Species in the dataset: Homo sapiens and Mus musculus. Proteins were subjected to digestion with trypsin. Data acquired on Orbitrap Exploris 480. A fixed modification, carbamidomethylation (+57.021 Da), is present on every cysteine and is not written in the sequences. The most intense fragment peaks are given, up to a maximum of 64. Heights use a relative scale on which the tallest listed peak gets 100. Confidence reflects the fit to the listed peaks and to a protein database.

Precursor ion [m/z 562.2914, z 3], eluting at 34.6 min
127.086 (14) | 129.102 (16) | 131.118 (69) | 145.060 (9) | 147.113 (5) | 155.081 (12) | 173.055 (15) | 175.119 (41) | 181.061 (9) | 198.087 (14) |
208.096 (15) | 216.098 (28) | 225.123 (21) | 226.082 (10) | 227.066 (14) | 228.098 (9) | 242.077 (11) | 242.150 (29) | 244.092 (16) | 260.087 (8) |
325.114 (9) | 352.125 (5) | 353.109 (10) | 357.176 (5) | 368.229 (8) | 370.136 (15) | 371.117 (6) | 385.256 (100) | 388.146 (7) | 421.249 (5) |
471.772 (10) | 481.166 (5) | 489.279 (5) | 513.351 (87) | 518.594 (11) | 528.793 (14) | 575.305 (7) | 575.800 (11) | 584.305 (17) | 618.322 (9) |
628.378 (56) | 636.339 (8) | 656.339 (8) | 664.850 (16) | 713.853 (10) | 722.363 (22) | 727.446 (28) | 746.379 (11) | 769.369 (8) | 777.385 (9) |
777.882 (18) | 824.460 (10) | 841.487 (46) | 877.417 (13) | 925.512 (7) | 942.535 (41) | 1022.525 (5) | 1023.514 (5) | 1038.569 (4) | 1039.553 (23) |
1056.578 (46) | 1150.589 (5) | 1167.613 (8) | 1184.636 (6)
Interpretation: IQDGSQNTNVDKPLR, 99%
Matched intensity: 72%
Fragment ions:
* 385.26 = y3
* 513.35 = y4
* 628.38 = y5
* 1056.58 = y9
* 841.49 = y7
* 175.12 = y1
* 942.54 = y8
* 242.15 = b2
* 727.45 = y6
* 216.10 = SQ internal
* 1039.55 = y9-NH3
* 722.36 = y13^2
* 225.12 = b2-NH3
* 777.88 = y14-NH3^2
* 584.31 = y10-NH3^2
* 244.09 = QD internal
* 664.85 = y12^2
* 173.06 = DG internal
* 528.79 = y9^2
* 198.09 = SQ-H2O internal
* 242.08 = DGS-H2O internal
* 824.46 = y7-NH3
* 713.85 = y13-NH3^2
* 471.77 = y8^2
* 145.06 = GS internal
* 777.39 = y14-H2O^2
* 1167.61 = y10-NH3
* 656.34 = y12-NH3^2
* 260.09 = DGS internal
* 636.34 = y11^2
* 368.23 = y3-NH3
* 388.15 = QDGS internal
* 925.51 = y8-NH3
* 1184.64 = y10
* 357.18 = b3
* 421.25 = y7^2
* 1038.57 = y9-H2O